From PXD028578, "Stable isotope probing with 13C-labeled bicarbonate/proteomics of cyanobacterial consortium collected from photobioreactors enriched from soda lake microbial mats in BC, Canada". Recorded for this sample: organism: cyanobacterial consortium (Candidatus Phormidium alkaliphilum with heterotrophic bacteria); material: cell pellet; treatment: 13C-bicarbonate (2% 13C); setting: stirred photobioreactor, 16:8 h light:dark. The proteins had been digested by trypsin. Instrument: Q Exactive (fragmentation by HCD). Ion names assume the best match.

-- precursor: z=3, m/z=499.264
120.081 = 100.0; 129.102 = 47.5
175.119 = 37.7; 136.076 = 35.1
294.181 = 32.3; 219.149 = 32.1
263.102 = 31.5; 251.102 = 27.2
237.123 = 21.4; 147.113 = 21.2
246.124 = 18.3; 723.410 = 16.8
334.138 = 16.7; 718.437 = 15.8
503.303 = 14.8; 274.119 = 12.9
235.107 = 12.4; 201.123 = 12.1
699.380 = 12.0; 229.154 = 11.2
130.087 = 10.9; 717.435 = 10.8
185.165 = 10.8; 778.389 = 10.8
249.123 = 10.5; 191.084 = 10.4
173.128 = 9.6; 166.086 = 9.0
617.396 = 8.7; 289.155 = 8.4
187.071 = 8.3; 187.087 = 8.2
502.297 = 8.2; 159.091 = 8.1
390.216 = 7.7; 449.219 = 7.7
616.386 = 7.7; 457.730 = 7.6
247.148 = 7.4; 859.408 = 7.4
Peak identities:
147.113: y1 +K
294.181: y2 +F
247.148: b2 +VF
129.102: y1-H2O
130.087: y1-NH3
219.149: a2
334.138: internal FEG
120.081: F immonium
Best candidate: VFEGLKQDGIDFK
Match probability: 90%
Formula: C69H106N16O21
Calculated monoisotopic mass: 1494.7718 Da
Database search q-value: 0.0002
Stretches of unproven order: V1-F2, E3-D11